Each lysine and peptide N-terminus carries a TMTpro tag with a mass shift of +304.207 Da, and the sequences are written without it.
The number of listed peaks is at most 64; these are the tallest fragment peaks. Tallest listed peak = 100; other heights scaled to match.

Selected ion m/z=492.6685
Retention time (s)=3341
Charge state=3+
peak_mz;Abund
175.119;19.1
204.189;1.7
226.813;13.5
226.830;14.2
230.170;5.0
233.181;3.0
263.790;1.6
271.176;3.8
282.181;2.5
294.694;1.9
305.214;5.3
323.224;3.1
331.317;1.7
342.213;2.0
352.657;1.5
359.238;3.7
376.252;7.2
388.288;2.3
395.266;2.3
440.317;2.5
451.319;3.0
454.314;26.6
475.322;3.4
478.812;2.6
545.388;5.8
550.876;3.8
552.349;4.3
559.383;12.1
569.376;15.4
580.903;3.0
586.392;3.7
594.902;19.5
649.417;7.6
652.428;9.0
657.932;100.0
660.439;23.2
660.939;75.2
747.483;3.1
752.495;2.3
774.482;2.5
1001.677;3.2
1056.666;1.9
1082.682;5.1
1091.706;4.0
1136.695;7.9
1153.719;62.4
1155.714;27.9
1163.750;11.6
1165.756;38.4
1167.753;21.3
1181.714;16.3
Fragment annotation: 175.119: y1, 359.238: y3, 569.376: y5, 1001.677: y6, 550.876: y7(2+), 376.252: b1, 475.322: b2, 454.314: b3(2+), 559.383: b5(2+), 594.902: b6(2+), 271.176: y2-NH3, 342.213: y3-NH3, 552.349: y5-NH3, 586.392: b6-NH3(2+), 282.181: PIA internal, 395.266: PIAL internal, 305.214: whole tag
Suggested sequence: AVKPIALR
Confidence: high
Error: -0.5 ppm
Share of listed intensity explained: 22%
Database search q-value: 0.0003
Observed mass: 1474.984 Da

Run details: The proteins had been digested by trypsin. Mass spectrometer: Orbitrap Fusion Lumos.